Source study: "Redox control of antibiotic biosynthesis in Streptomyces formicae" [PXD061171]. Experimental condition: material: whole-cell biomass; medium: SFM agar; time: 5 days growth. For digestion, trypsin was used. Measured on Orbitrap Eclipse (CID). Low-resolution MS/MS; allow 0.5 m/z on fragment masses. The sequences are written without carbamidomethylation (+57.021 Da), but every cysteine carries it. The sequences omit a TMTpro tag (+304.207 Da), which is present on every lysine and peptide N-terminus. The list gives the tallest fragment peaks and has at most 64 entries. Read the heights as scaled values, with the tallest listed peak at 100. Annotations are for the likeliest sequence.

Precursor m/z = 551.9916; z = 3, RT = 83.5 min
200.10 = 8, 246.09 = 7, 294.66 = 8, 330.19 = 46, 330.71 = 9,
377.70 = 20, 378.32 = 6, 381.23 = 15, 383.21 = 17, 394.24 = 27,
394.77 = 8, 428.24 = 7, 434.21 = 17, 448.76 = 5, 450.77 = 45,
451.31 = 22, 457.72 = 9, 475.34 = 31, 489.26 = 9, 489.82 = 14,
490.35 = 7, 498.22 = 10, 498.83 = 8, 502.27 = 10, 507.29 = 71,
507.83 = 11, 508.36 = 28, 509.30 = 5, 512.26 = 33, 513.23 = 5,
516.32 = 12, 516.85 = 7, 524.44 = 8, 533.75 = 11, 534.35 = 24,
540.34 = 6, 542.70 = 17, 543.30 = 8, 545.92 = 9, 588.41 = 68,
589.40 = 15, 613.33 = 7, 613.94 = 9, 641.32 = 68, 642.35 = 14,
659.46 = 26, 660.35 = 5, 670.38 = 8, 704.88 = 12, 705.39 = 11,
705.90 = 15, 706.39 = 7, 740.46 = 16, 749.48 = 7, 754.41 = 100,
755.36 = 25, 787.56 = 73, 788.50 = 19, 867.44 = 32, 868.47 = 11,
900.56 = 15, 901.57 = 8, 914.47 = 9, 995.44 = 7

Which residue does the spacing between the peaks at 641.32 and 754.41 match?
The gap comes to 113.09. The residue that fits is leucine or isoleucine (L/I), residue mass 113.08.

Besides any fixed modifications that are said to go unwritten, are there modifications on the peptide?
None to report.

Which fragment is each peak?
246.09: y2, 383.21: y3, 512.26: y4, 641.32: y5, 754.41: y6, 377.70: y6^2, 867.44: y7, 434.21: y7^2, 995.44: y8, 533.75: y9^2, 475.34: b2, 588.41: b3, 659.46: b4, 330.19: b4^2, 787.56: b5, 900.56: b6, 450.77: b6^2, 507.29: b7^2, 704.88: b10^2, 740.46: b11^2, 489.26: y8-H2O^2, 394.24: y10^3 or b5^2, 513.23: y4 iso1, 589.40: b3 iso1, 642.35: y5 iso1, 660.35: b4 iso1, 755.36: y6 iso1, 788.50: b5 iso1, 868.47: y7 iso1, 901.57: b6 iso1

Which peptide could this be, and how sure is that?
AVIAQILEEHAR - very strong, 99%